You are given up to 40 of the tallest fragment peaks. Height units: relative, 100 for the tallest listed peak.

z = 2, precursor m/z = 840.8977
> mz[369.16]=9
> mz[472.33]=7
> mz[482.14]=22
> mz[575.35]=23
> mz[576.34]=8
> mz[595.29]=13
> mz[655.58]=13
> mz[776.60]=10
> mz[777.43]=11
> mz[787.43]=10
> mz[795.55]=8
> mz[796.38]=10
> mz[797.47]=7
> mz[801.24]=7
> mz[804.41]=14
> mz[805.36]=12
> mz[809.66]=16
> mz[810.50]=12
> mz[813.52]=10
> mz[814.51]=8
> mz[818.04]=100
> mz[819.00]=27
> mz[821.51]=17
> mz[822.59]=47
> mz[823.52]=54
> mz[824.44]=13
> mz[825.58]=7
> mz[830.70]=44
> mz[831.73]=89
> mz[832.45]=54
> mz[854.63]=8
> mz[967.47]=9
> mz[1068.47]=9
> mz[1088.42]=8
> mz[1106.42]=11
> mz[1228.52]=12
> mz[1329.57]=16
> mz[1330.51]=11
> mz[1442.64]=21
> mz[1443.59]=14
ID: HTLTC[+57.0215]TYNDLTSVR
Confidence in the match: 0.99
Runners-up: none found
Matched intensity: 33%
Backbone bonds with an ion: 7 of 13
Observed mass: 1679.781 Da
Peak annotations:
831.73  parent-H2O^2
575.35  y5
1442.64  y12
1329.57  y11
804.41  y7
1443.59  y12 M+1
595.29  b5-H2O
1228.52  y10
1106.42  b9
1330.51  y11 M+1
787.43  y7-NH3
1068.47  y9
967.47  y8
1088.42  b9-H2O
576.34  y5 M+1

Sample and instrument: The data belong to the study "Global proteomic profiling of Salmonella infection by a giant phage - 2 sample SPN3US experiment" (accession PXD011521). Cells pelleted and boiled in SDS buffer; SDS-PAGE with six gel slices per lane; TCEP reduction, iodoacetamide alkylation, trypsin digestion; label-free HPLC-ESI-MS/MS on an LTQ Orbitrap Velos Pro. Digested with trypsin. Data acquired on LTQ Orbitrap Velos. MS2 resolution: low (0.5 m/z tolerance).